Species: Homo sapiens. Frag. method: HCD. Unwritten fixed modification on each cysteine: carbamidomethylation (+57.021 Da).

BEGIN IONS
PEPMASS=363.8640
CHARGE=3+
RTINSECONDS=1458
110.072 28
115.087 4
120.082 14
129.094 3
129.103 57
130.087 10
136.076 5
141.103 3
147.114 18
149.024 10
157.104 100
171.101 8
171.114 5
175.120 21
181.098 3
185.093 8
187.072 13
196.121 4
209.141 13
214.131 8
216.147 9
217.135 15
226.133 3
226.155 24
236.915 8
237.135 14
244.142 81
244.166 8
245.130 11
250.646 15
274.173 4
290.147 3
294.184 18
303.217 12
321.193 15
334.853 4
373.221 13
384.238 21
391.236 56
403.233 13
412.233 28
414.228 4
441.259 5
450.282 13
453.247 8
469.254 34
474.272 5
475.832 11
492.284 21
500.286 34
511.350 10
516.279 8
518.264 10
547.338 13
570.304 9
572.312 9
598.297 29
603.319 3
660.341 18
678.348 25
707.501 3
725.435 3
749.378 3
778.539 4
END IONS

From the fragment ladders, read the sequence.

Charge 3+ and m/z 363.8640 put the neutral mass of the precursor at 1088.570 Da.

The y ladder begins at 19.018 (water plus a proton) and is read from the C-terminus:
y1 147.114: +128.096 = K
y2 294.184: +147.070 = F
y3 391.236: +97.052 = P
y4 492.284: +101.048 = T
y 678.348: +186.064 = a gap (could be W, or A + D, or E + G, in either order)
Mass difference, last y ion to MH+: 411.23 = a stretch that the mass alone does not identify

The b series goes from the N-terminus, and its starting value is a proton (1.007):
b2 244.142: +243.135 = a gap (could be D + K, or R + S, in either order)
b4 412.233: +168.091 = a gap (could be A + P, in either order)
b5 469.254: +57.021 = G
b6 598.297: +129.043 = E

Result: (243.135 Da)(168.091 Da)GETPFK, incomplete where a mass is shown.

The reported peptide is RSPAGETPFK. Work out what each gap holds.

243.135 Da is RS, whose residues add up to 243.133.
168.091 Da is PA, whose residues add up to 168.090.
The peptide's calculated mass is 1088.561 Da.

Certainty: 99%
Ions assigned: 244.142 [b2], 129.103 [y1-H2O], 391.236 [y3], 469.254 [b5], 598.297 [b6], 412.233 [b4], 678.348 [y6], 492.284 [y4], 384.238 [a4], 294.184 [y2], 147.114 [y1], 660.341 [y6-H2O], 120.082 [Imm-F], 130.087 [y1-NH3], 570.304 [a6], 216.147 [a2], 171.101 [b3 2+], 474.272 [y4-H2O], 441.259 [a5], 196.121 [y3 2+], 226.133 [b2-H2O], 603.319 [y5-H2O]